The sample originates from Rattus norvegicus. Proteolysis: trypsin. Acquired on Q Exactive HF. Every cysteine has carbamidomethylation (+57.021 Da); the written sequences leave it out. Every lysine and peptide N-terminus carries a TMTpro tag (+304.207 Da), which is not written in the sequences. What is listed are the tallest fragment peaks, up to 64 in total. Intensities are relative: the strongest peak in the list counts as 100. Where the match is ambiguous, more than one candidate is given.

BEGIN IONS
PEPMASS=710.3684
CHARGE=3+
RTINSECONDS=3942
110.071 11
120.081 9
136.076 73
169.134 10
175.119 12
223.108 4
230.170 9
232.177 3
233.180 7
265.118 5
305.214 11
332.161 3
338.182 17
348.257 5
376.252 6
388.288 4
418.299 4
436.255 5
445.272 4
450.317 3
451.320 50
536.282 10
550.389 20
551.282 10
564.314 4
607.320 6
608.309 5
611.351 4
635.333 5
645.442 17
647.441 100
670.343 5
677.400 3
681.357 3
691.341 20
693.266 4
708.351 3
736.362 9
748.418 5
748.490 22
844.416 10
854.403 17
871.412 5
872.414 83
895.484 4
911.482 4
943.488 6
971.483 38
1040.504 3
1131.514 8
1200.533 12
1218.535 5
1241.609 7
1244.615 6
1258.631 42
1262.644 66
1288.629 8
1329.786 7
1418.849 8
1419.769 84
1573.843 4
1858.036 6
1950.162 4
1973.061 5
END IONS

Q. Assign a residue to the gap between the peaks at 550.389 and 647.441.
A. The gap comes to 97.052. The residue that fits is proline (P), residue mass 97.053.

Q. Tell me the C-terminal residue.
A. Lysine, symbol K.

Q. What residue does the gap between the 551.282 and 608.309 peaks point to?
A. The residue matching the gap of 57.027 is glycine (G), residue mass 57.021.

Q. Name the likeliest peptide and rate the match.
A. MDGTYVCSYTPVK, probability 0.99

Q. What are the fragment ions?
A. 136.076 is Imm-Y, 265.118 is internal TY, 305.214 is whole tag, 436.255 is b1, 451.320 is y1, 550.389 is y2, 551.282 is b2, 608.309 is b3, 647.441 is y3, 691.341 is b4-H2O, 748.490 is y4, 844.416 is a5, 854.403 is b5-H2O, 872.414 is b5, 943.488 is a6, 971.483 is b6, 1131.514 is b7, 1200.533 is b8-H2O, 1218.535 is b8